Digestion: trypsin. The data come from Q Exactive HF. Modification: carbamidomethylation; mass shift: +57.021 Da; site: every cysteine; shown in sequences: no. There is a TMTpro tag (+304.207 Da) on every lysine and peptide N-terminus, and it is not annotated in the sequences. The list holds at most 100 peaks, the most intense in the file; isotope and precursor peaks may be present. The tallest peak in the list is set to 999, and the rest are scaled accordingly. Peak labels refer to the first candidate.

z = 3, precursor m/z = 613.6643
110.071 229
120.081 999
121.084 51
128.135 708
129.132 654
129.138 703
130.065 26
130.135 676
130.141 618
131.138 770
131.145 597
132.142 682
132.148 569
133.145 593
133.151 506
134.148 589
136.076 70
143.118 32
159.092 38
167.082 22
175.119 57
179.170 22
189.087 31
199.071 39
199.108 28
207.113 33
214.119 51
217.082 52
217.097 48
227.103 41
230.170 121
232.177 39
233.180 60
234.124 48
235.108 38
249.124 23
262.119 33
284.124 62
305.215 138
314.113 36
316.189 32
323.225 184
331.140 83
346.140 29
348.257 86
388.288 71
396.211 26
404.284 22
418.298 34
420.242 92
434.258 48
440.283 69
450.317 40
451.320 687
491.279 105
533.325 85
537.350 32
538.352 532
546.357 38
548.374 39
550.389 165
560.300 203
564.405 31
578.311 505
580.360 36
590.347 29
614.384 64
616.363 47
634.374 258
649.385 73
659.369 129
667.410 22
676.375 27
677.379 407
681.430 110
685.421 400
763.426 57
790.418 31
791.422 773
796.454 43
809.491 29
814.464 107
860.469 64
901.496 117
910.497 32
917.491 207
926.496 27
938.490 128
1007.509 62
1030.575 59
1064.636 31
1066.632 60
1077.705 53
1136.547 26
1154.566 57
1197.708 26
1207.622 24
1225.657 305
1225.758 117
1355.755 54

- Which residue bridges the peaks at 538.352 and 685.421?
  It works out to 147.069, which fits phenylalanine (F) (residue mass 147.068).

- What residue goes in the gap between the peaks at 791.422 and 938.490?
  The peaks are 147.068 apart, matching phenylalanine (F) with residue mass 147.068.

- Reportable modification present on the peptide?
  No modification to report.

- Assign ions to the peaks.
  imm F (120.081), b5 (791.422), reporter ion (131.138), reporter ion (128.135), reporter ion (129.138), y1 (451.320), reporter ion (132.142), reporter ion (130.135), reporter ion (129.132), reporter ion (130.141), reporter ion (131.145), reporter ion (133.145), reporter ion (134.148), reporter ion (132.148), y2 (538.352), reporter ion (133.151), b3 (578.311), b4 (677.379), y3 (685.421), b3-H2O (560.300), cleaved tag (305.215), b4-H2O (659.369), b6 (938.490), y5 (901.496), y4 (814.464), b2 (491.279), b1 (420.242), a4 (649.385), b7-H2O (1007.509), a5 (763.426), b8 (1154.566), int. SE (217.082), int. VN (214.119), imm F+i (121.084), int. NF-CO (234.124), int. FS-H2O (217.097), y4-H2O (796.454), int. SE-H2O (199.071), int. FS (235.108), int. NF (262.119), int. FS-CO (207.113), a6 (910.497), int. SE-CO (189.087), b8-H2O (1136.547), y3-H2O (667.410)

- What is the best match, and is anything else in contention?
  DASVNFSEFSK [very high]

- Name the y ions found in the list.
  y1, y2, y3, y4 and y5.